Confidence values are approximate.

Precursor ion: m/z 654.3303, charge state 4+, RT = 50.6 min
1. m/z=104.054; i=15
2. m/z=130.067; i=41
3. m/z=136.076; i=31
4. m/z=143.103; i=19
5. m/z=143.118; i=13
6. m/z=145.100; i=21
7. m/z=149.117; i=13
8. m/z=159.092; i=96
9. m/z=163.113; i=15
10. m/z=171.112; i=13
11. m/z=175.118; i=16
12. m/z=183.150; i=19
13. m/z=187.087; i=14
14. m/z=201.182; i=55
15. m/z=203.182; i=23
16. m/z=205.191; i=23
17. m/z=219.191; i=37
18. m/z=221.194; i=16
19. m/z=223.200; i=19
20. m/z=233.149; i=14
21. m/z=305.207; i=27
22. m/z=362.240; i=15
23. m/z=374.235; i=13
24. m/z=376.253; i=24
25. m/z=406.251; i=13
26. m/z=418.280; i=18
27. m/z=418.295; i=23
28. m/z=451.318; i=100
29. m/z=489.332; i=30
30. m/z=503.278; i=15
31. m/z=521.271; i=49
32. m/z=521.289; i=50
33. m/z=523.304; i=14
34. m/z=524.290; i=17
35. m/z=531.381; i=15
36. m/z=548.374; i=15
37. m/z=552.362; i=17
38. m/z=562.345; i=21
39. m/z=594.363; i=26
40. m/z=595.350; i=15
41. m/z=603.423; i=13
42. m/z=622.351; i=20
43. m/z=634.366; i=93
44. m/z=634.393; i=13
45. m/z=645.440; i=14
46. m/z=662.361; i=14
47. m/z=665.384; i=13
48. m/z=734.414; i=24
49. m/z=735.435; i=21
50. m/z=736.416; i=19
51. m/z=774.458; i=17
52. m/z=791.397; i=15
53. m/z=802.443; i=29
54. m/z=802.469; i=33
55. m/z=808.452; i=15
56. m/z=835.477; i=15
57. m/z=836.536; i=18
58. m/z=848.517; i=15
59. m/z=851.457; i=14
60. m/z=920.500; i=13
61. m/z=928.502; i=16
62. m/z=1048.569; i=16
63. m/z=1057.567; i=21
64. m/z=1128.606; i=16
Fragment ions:
104.054	M immonium
159.092	W immonium
451.318	y1
503.278	b2-H2O
521.289	b2
562.345	y2-NH3
634.366	b3
802.469	b5
1057.567	b7-H2O
1128.606	b8-H2O
Possible identities:
1) (+304.21)-TDLPAWSAAMDAGLEAMQK(+304.21), 60%
2) none of these, 40%

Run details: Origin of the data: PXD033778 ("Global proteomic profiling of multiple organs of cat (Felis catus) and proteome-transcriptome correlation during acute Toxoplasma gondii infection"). Sample organism: Felis catus. Sample conditions: time: 7 days post-infection. Peptides were produced with trypsin as the protease. Data were collected on TripleTOF 5600.